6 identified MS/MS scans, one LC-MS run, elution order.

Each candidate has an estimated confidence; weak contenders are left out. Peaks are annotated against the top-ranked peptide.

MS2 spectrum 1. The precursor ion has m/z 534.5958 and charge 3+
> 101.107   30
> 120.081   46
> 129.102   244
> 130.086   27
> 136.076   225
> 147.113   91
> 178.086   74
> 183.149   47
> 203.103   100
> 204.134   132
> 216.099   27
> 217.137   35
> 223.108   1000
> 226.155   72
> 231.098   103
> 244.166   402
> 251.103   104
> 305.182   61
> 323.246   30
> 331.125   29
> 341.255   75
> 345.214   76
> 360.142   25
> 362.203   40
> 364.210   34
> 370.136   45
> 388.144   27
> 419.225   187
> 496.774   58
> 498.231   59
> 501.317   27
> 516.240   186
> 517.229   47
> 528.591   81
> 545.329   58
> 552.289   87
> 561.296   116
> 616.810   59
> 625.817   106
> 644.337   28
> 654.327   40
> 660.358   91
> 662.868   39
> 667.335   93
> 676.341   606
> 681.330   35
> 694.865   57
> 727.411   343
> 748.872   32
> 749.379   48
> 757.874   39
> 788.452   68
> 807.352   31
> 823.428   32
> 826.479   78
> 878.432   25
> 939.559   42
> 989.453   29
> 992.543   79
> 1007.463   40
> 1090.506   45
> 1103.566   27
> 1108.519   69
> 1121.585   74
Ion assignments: 147.113 (y1+ +K) | 244.166 (y2+ +P) | 345.214 (y3+ +T) | 545.329 (y5+ +TV) | 660.358 (y6+ +D) | 788.452 (y7+ +K) | 992.543 (y9+ +GF) | 496.774 (y9++) | 1121.585 (y10+ +E) | 561.296 (y10++) | 625.817 (y11++ +E) | 676.341 (y12++ +T) | 757.874 (y13++ +Y) | 251.103 (b2+ +SY) | 129.102 (y1-H2O+) | 130.086 (y1-NH3+) | 226.155 (y2-H2O+) | 1103.566 (y10-H2O+) | 552.289 (y10-H2O++) | 616.810 (y11-H2O++) | 667.335 (y12-H2O++) | 748.872 (y13-H2O++) | 223.108 (a2+) | 528.591 (p-H2O+++) | 203.103 (int. TE-CO) | 231.098 (int. TE) | 360.142 (int. TEE) | 101.107 (K immonium) | 120.081 (F immonium) | 136.076 (Y immonium) | 749.379 (y13-H2O++ isotope)
Sequence: SYTEEGFKDTVTPK
P(correct): 0.99
Formula: C71H108N16O26
Matched intensity: 67%
Backbone bonds with an ion: 11 of 13
From protein: 12-oxophytodienoate reductase (Celly_2878, F0RBP5)
Protein's organism: Cellulophaga lytica
Probable co-eluting peptide: KLVPEGIVGR (2+, m/z 534.33): 341.255 (b3+) | 501.317 (y5+) | 727.411 (y7+) | 826.479 (y8+) | 939.559 (y9+)

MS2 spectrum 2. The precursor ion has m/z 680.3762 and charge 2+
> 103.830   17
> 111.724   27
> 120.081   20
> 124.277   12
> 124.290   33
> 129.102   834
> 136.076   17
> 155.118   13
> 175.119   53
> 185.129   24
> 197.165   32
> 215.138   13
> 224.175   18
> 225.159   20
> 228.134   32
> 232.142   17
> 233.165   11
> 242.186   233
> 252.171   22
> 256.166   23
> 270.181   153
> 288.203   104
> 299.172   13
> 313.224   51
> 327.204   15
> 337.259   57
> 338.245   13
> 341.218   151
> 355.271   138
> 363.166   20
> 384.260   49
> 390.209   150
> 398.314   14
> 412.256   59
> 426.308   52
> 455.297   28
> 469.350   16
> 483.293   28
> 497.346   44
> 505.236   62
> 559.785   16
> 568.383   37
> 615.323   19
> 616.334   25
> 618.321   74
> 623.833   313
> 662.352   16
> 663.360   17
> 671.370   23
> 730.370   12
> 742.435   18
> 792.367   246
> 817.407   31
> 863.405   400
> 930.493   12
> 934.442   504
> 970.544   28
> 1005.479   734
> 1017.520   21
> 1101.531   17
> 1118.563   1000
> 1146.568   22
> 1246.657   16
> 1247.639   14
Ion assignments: 175.119 (y1+ +R) | 390.209 (y3+ +SQ) | 505.236 (y4+ +D) | 618.321 (y5+ +L) | 792.367 (y6+ +C[+71.0371]) | 863.405 (y7+ +A) | 934.442 (y8+ +A) | 1005.479 (y9+ +A) | 1118.563 (y10+ +L) | 559.785 (y10++) | 1246.657 (y11+ +K) | 623.833 (y11++) | 242.186 (b2+ +IK) | 355.271 (b3+ +L) | 426.308 (b4+ +A) | 497.346 (b5+ +A) | 568.383 (b6+ +A) | 742.435 (b7+ +C[+71.0371]) | 970.544 (b9+ +LD) | 1101.531 (y10-NH3+) | 615.323 (y11-NH3++) | 224.175 (b2-H2O+) | 225.159 (b2-NH3+) | 337.259 (b3-H2O+) | 338.245 (b3-NH3+) | 398.314 (a4+) | 469.350 (a5+) | 671.370 (p-H2O++) | 185.129 (int. LA) | 256.166 (int. LAA) | 313.224 (int. KLA) | 327.204 (int. LAAA) | 384.260 (int. KLAA)
Sequence: IKLAAAC[+71.0371]LDSQR
P(correct): 0.90
From protein: Butyryl-CoA dehydrogenase (Celly_2543, F0RIL6)
Protein's organism: Cellulophaga lytica

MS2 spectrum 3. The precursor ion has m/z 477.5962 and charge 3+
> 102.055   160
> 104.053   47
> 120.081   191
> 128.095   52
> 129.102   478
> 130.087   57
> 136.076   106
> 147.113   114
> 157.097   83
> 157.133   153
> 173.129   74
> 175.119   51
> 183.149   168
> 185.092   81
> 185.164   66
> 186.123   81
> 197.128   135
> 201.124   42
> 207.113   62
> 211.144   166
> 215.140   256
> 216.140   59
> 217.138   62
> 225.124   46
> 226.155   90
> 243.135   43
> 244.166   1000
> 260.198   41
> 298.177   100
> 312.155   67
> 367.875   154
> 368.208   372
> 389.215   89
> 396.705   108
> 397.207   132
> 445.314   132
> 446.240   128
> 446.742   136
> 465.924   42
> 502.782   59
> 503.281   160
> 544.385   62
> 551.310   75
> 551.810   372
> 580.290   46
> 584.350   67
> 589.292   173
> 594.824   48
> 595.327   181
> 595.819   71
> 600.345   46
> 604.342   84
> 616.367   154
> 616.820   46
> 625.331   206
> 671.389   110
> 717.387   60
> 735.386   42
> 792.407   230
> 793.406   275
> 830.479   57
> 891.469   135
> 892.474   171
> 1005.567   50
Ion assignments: 147.113 (y1+ +K) | 389.215 (y4+ +GQG) | 604.342 (y6+ +SK) | 735.386 (y7+ +M) | 792.407 (y8+ +G) | 396.705 (y8++) | 891.469 (y9+ +V) | 446.240 (y9++) | 502.782 (y10++ +L) | 551.310 (y11++ +P) | 367.875 (y11+++) | 594.824 (y12++ +S) | 243.135 (b2+ +EL) | 129.102 (y1-H2O+) | 130.087 (y1-NH3+) | 186.123 (y2-H2O+) | 225.124 (b2-H2O+) | 312.155 (b3-H2O+) | 102.055 (a1+) | 215.140 (a2+) | 298.177 (int. LSP) | 104.053 (M immonium) | 446.742 (y9++ isotope)
Sequence: ELSPLVGMSKGQGK
P(correct): 0.99
Formula: C61H107N17O20S
Matched intensity: 33%
Backbone bonds with an ion: 9 of 13
From protein: Small ribosomal subunit protein uS3 (rpsC, F0REZ8)
Protein's organism: Cellulophaga lytica

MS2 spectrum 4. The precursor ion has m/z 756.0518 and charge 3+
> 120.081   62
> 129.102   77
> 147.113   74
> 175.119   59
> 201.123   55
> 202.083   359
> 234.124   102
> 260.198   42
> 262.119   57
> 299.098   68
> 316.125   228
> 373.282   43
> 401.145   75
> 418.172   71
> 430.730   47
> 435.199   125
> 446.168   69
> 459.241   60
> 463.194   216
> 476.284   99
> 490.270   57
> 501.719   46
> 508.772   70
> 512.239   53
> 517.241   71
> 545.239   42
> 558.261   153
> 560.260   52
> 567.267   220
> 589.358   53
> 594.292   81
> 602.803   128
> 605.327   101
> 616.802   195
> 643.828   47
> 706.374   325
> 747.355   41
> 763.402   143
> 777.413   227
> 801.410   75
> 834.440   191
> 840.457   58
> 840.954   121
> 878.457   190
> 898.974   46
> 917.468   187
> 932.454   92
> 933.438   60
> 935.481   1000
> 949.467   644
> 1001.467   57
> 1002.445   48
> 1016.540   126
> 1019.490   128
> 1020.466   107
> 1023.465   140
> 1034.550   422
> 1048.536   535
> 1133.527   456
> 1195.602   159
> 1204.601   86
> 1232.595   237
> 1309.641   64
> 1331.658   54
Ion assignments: 175.119 (y1+ +R) | 476.284 (y4+ +STI) | 605.327 (y5+ +E) | 706.374 (y6+ +T) | 777.413 (y7+ +A) | 878.457 (y8+ +T) | 935.481 (y9+ +G) | 1034.550 (y10+ +V) | 201.123 (b2+ +LS) | 801.410 (b7+) | 932.454 (b8+ +M) | 1019.490 (b9+ +S) | 1133.527 (b10+ +N) | 567.267 (b10++) | 1232.595 (b11+ +V) | 616.802 (b11++) | 1331.658 (b12+ +V) | 430.730 (y8-H2O++) | 917.468 (y9-H2O+) | 459.241 (y9-H2O++) | 1016.540 (y10-H2O+) | 508.772 (y10-H2O++) | 1001.467 (b9-H2O+) | 558.261 (b10-H2O++) | 1204.601 (a11+) | 202.083 (int. SN)
Sequence: LSLSREDMSNVVGTATESTIR
P(correct): 0.99
Formula: C92H160N28O36S
Matched intensity: 54%
Backbone bonds with an ion: 13 of 20
From protein: Transcriptional regulator, Crp/Fnr family (Celly_2046, F0RDV7)
Protein's organism: Cellulophaga lytica

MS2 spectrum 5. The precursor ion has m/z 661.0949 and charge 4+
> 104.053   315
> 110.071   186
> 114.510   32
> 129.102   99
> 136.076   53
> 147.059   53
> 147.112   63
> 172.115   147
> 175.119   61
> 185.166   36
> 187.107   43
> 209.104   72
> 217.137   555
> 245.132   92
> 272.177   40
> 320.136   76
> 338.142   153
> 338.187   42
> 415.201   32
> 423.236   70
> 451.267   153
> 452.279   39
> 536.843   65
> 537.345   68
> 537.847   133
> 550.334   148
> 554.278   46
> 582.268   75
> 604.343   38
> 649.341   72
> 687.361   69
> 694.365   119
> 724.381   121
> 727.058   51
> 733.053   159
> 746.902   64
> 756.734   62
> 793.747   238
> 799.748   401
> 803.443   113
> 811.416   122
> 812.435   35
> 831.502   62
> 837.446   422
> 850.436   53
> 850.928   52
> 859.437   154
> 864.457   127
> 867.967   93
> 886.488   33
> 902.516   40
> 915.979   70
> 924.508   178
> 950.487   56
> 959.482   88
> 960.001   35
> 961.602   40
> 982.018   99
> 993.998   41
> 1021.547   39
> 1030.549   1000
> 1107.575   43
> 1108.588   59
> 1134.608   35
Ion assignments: 175.119 (y1+ +R) | 338.187 (y2+ +Y) | 451.267 (y3+ +L) | 550.334 (y4+ +V) | 724.381 (y5+ +C[+71.0371]) | 811.416 (y6+ +S) | 924.508 (y7+ +L) | 1108.588 (y9+ +PS) | 746.902 (y12++ +VRE) | 803.443 (y13++ +L) | 867.967 (y14++ +E) | 982.018 (y16++ +DL) | 1030.549 (y17++ +P) | 687.361 (y17+++) | 733.053 (y18+++ +H) | 1134.608 (y19++ +A) | 756.734 (y19+++) | 799.748 (y20+++ +E) | 837.446 (y21+++ +I) | 245.132 (b2+ +MI) | 582.268 (b5+ +EAH) | 859.437 (b15++) | 915.979 (b16++ +L) | 959.482 (b17++ +S) | 1021.547 (y17-H2O++) | 694.365 (b12-NH3++) | 850.436 (b15-H2O++) | 850.928 (b15-NH3++) | 950.487 (b17-H2O++) | 217.137 (a2+) | 554.278 (a5+) | 209.104 (int. AH) | 104.053 (M immonium) | 110.071 (H immonium) | 136.076 (Y immonium)
Sequence: MIEAHPDLELVREPSLSC[+71.0371]VLYR
P(correct): 0.90
From protein: Diaminobutyrate decarboxylase (Celly_0226, F0RH23)
Protein's organism: Cellulophaga lytica

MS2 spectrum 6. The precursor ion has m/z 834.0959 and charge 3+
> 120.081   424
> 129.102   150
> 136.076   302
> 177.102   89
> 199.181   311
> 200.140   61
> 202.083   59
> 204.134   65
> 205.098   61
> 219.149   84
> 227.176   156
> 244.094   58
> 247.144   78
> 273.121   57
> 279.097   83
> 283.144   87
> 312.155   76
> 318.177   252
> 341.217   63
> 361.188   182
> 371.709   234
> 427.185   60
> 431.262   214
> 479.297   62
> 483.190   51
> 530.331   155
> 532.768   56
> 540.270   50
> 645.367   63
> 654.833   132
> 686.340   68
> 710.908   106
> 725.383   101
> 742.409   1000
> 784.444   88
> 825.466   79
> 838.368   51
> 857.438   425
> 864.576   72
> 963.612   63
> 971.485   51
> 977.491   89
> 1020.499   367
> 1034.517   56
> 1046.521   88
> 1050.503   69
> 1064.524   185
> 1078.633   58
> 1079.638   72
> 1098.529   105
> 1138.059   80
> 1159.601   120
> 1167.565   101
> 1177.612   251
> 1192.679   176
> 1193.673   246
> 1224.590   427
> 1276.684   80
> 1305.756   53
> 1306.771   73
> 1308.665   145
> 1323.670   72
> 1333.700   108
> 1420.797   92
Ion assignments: 204.134 (y2+ +GK) | 318.177 (y3+ +N) | 431.262 (y4+ +I) | 530.331 (y5+ +V) | 742.409 (y7+ +PD) | 371.709 (y7++) | 857.438 (y8+ +D) | 1020.499 (y9+ +Y) | 1167.565 (y10+ +F) | 1224.590 (y11+ +G) | 1323.670 (y12+ +V) | 227.176 (b2+ +LL) | 341.217 (b3+ +N) | 686.340 (b6+ +ESE) | 977.491 (b8+ +KY) | 1064.524 (b9+ +S) | 532.768 (b9++) | 1177.612 (b10+ +L) | 1276.684 (b11+ +V) | 1333.700 (b12+ +G) | 129.102 (y1-H2O+) | 725.383 (y7-NH3+) | 540.270 (b5-NH3+) | 1046.521 (b9-H2O+) | 1159.601 (b10-H2O+) | 199.181 (a2+) | 177.102 (int. GF-CO) | 205.098 (int. GF) | 244.094 (int. NE) | 279.097 (int. YD) | 312.155 (int. PDV) | 427.185 (int. DPDV) | 483.190 (int. GFYD) | 120.081 (F immonium) | 136.076 (Y immonium)
Sequence: LLNESEKYSLVGFYDPDVINGK
P(correct): 0.99
Formula: C114H174N26O37
Matched intensity: 71%
Backbone bonds with an ion: 15 of 21
From protein: Oxidoreductase domain protein (Celly_3276, F0RF76)
Protein's organism: Cellulophaga lytica

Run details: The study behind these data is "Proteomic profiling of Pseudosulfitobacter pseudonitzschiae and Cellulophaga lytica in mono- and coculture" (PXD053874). Species listed for the study: Cellulophaga lytica and Pseudosulfitobacter pseudonitzschiae. Recorded for this sample: material: cells from agar colonies; medium: RMAR agar (1.2% agar). Proteolysis: trypsin. Fragment spectra were generated by HCD and measured on Orbitrap Exploris 480.